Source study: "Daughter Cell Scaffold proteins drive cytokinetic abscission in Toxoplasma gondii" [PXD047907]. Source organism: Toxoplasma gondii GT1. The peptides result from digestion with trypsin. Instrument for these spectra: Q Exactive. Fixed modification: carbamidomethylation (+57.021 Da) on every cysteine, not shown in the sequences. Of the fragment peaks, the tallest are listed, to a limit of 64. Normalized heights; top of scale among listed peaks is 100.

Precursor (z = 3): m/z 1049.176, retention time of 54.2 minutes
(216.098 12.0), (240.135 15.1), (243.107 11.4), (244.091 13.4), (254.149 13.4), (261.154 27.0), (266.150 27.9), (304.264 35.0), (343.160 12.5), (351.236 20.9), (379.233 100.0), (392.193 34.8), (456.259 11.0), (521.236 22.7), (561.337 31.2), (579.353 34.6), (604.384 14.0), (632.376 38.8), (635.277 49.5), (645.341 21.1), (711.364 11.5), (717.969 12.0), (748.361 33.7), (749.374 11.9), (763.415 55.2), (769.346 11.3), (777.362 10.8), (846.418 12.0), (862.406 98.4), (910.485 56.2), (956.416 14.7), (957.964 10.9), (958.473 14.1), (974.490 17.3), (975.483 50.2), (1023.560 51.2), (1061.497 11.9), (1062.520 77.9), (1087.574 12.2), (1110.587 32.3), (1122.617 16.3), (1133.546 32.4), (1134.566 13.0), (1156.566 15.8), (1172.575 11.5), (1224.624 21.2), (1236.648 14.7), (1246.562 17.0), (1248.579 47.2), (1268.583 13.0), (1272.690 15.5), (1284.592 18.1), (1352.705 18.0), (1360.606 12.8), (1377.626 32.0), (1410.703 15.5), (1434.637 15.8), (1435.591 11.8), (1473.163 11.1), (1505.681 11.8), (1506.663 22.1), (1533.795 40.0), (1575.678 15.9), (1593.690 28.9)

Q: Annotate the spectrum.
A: y2 = 261.154, y3 = 392.193, y4 = 521.236, y5 = 635.277, y6 = 748.361, y7 = 862.406, y8 = 975.483, y9 = 1062.520, y10 = 1133.546, y11 = 1248.579, y12 = 1377.626, y13 = 1506.663, y14 = 1593.690, b6 = 579.353, b11 = 1110.587, y8-NH3 = 958.473, y12-NH3 = 1360.606, y14-H2O = 1575.678, b6-H2O = 561.337, int(QS) = 216.098, int(GGQ) = 243.107, int(NE) = 244.091, int(PGV) = 254.149, int(PPA) = 266.150, int(PPAL) = 379.233, int(PGVMFL) = 645.341

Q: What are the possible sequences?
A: TVPPALPGVMFLSGGQSEEDASLNLNEMNK [0.99]

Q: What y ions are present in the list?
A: y2, y3, y4, y5, y6, y7, y8, y9, y10, y11, y12, y13 and y14.